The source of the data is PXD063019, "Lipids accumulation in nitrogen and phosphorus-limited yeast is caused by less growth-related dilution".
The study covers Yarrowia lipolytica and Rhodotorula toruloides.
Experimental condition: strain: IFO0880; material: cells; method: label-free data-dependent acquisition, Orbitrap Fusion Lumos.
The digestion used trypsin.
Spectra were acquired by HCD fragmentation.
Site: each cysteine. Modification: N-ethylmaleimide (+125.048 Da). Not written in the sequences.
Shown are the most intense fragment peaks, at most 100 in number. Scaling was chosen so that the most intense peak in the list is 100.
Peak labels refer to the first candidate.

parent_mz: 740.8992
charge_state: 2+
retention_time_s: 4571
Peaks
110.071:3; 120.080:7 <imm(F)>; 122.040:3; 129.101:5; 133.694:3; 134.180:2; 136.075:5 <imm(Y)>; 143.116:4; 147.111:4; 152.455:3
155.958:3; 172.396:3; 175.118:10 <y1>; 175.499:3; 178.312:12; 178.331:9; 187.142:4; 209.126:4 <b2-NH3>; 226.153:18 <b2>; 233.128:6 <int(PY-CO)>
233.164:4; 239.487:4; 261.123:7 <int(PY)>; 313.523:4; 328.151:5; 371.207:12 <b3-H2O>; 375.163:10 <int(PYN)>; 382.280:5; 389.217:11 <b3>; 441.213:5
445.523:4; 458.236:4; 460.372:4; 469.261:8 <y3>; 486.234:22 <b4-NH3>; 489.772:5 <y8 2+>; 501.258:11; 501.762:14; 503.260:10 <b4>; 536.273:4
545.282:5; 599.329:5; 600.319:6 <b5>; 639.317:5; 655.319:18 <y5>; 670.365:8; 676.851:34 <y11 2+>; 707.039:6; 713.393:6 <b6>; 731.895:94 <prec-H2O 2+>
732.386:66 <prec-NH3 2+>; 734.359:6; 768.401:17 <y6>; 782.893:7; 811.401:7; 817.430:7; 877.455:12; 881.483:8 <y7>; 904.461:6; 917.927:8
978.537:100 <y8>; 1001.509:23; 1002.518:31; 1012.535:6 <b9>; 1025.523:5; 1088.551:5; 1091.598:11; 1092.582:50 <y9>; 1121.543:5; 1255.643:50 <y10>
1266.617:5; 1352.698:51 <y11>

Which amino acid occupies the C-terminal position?
Residue: arginine (R).

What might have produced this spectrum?
KPYNPILGEFFR
Match probability: 0.99
Probable second peptide in the scan: TPTELLSSLTSSPSFASTVHR, 3+, precursor 740.05. Ions: 670.365 = y6, 817.430 = y7, 904.461 = y8, 1001.509 = y9, 1088.551 = y10